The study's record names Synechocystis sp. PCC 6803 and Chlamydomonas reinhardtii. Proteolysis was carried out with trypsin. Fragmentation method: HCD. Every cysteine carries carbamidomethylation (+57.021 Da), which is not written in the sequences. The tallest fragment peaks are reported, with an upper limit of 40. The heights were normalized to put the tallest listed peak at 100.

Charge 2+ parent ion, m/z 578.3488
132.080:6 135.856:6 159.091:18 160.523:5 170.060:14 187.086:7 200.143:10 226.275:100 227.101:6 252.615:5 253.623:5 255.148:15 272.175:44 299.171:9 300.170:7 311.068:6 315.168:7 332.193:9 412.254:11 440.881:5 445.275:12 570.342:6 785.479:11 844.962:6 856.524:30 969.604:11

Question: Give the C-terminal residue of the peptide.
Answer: Lysine, K.

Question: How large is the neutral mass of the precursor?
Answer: It is 1154.683 Da, since (m/z − 1.00728) × 2 gives that value.

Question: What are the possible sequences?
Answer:
* WIANLILNAK 0.99

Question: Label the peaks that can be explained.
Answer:
  159.091 imm W
  272.175 a2
  299.171 IAN internal
  300.170 b2
  315.168 y3-17
  332.193 y3
  412.254 IANL internal
  445.275 y4
  785.479 y7
  856.524 y8
  969.604 y9